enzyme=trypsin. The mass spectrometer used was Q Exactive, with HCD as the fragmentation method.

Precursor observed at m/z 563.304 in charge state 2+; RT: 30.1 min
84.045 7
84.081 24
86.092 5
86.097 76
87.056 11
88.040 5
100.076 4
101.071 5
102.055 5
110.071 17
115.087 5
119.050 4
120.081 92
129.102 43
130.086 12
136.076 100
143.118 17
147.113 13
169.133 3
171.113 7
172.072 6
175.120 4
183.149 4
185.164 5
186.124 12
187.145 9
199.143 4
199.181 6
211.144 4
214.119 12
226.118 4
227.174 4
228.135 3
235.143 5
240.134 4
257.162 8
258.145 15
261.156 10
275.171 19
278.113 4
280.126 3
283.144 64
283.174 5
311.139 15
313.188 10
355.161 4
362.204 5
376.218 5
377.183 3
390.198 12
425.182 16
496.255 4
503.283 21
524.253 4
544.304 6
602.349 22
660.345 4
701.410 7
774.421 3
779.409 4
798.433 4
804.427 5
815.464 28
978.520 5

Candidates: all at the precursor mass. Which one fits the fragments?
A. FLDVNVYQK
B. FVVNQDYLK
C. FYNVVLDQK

(C)
How many b and y ions match? 4 for A, 2 for B and 10 for C.

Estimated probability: 0.99
Peaks accounted for:
- immonium Q-NH3, 84.05
- immonium K-NH3, 84.08
- immonium L/I, 86.10
- immonium N, 87.06
- immonium D, 88.04
- immonium Q, 101.07
- immonium F, 120.08
- y1-H2O, 129.10
- y1-NH3, 130.09
- immonium Y, 136.08
- y1, 147.11
- int(NV-CO), 186.12
- int(VV), 199.14
- int(NV), 214.12
- y2-H2O, 257.16
- y2-NH3, 258.15
- y2, 275.17
- int(YN), 278.11
- a2, 283.14
- b2, 311.14
- int(NVV), 313.19
- int(YNV), 377.18
- y3, 390.20
- b3, 425.18
- a4, 496.26
- y4, 503.28
- b4, 524.25
- y5, 602.35
- y7-NH3, 798.43
- y7, 815.46
- y8, 978.52